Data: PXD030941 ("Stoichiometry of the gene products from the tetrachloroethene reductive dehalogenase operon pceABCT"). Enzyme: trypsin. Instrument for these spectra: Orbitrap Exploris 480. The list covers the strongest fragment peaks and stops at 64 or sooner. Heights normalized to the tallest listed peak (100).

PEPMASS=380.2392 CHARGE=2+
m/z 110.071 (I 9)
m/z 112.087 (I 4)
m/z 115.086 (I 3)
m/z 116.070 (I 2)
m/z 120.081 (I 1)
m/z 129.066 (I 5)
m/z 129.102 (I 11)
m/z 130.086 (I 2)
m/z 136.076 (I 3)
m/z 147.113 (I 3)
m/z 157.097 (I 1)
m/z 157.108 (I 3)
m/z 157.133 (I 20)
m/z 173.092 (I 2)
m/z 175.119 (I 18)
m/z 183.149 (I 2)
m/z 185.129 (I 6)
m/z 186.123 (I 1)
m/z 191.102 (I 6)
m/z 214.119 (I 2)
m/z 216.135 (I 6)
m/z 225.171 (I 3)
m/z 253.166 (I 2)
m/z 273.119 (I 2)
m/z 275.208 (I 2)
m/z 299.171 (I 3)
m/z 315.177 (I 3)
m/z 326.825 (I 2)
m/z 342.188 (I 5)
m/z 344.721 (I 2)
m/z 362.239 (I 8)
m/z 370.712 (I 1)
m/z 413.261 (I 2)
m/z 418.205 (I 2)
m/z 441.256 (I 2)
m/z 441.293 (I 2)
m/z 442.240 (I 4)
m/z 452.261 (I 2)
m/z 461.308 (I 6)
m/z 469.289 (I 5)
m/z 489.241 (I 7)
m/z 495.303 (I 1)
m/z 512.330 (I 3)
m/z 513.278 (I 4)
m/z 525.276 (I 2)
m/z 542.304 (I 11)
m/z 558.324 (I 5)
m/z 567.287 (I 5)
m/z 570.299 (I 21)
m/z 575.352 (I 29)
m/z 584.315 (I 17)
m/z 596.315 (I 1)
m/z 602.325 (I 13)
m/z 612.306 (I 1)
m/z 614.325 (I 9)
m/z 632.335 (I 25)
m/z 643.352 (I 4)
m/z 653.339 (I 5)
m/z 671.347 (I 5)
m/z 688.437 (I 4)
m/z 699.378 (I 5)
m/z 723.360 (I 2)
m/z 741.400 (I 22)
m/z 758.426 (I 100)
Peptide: ALNVSKK [99%]
PTMs: none
Molecular formula: C33H62N10O10
Theoretical neutral mass: 758.4650 Da
Mass error: -1.6 ppm
Explained intensity: 21%
Bond coverage: 6 of 6
Measured neutral mass: 758.464 Da
Peak annotations:
129.102	y1-H2O
130.086	y1-NH3
147.113	y1
157.133	a2
185.129	b2
275.208	y2
299.171	b3
344.721	y6(2+)
362.239	y3
461.308	y4
558.324	y5-NH3
575.352	y5
688.437	y6